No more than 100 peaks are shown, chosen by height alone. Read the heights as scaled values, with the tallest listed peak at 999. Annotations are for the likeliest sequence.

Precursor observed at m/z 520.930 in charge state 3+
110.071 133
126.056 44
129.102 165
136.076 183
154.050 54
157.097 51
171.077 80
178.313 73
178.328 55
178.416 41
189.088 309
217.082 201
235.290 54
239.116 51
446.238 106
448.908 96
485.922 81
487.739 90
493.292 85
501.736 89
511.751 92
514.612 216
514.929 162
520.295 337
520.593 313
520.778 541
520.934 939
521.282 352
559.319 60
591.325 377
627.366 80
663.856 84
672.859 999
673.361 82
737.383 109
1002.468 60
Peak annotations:
| m/z | ion |
|---|---|
| 446.238 | y4 |
| 559.319 | y5 +I |
| 591.325 | y10++ |
| 672.859 | y11++ +Y |
| 448.908 | y11+++ |
| 737.383 | y12++ +E |
| 217.082 | b2 +SE |
| 1002.468 | b8 |
| 501.736 | b8++ |
| 129.102 | y1-H2O |
| 663.856 | y11-H2O++ |
| 189.088 | a2 |
| 514.929 | precursor-H2O+++ |
| 520.934 | precursor+++ |
| 110.071 | immonium H |
| 136.076 | immonium Y |
| 673.361 | y11++ iso1 |
Match: SEYSLREHIANNK 0.90
Molecular formula: C66H105N21O23 | Matched intensity: 61% | Precursor neutral mass: 1559.768 Da | Order taken from the database: S4-H8, A10-K13

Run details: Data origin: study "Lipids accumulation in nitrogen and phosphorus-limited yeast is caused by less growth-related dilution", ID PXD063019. Species in the dataset: Yarrowia lipolytica and Rhodotorula toruloides. The sample: strain: IFO0880; material: cells; method: label-free data-dependent acquisition, Orbitrap Fusion Lumos. Protein cleavage by trypsin. MS2 fragmentation method: HCD.